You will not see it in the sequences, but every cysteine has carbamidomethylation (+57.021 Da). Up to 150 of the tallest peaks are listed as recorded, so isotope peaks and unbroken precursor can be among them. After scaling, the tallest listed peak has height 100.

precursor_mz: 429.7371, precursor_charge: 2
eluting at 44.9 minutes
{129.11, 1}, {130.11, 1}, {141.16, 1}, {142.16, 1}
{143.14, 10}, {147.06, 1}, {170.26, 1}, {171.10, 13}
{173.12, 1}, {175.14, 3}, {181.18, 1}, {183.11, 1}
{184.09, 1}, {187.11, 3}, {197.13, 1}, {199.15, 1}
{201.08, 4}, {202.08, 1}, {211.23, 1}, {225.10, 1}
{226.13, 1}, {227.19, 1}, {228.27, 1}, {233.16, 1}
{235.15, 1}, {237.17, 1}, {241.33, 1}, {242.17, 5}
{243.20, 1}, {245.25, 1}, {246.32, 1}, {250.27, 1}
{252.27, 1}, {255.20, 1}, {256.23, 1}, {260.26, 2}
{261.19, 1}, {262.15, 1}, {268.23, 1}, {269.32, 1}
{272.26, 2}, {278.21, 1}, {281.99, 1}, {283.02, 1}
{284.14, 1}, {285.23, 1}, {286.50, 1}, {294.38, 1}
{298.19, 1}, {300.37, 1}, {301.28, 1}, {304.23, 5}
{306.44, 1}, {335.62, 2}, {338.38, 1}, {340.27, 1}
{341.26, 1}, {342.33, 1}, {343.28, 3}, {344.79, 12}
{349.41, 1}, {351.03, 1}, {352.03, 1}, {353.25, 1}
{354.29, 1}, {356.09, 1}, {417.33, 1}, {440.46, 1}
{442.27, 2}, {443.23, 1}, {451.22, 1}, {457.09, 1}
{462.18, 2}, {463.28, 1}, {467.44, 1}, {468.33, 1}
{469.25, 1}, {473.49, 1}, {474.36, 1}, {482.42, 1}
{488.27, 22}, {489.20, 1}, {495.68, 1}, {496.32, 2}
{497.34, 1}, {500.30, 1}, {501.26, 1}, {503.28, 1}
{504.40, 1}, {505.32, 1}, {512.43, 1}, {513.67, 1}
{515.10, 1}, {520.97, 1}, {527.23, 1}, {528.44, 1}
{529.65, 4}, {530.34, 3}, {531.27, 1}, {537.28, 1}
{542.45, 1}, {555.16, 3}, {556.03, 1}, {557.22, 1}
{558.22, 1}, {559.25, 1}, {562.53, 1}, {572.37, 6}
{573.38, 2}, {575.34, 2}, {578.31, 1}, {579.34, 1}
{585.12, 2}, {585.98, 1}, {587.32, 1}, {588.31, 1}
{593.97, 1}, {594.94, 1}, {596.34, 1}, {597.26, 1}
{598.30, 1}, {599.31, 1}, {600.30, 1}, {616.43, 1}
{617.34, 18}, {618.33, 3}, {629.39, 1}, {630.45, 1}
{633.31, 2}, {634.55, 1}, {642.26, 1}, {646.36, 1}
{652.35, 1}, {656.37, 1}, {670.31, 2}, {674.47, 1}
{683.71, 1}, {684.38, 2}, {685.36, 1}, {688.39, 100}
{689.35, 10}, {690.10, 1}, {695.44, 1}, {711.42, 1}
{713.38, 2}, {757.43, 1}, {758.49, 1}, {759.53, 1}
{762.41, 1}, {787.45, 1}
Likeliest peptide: AVAEALER
Estimated confidence: confident
Modified residues: none; Chemical formula: C36H63N11O13; Bond coverage: 6 of 7; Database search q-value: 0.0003; Residues the ladder does not order: A1-V2
Fragment annotation:
- 143.14: a2
- 171.10: b2
- 175.14: y1
- 242.17: b3
- 304.23: y2
- 343.28: a4
- 344.79: y6(2+)
- 442.27: b5
- 443.23: b5 isotope
- 488.27: y4
- 489.20: y4 isotope
- 617.34: y5
- 618.33: y5 isotope
- 670.31: y6-H2O
- 688.39: y6
- 689.35: y6 isotope

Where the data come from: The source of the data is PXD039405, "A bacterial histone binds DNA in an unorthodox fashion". Experimental condition: organism: Bdellovibrio bacteriovorus; material: cells; extract: sucrose gradient top fraction (soluble cytosolic proteins); method: LTQ Orbitrap Velos, CID, 120 min stepped gradient. The peptides come from proteins digested with trypsin. Fragment ions were generated by CID. The fragment scans are low resolution (about ±0.5 m/z).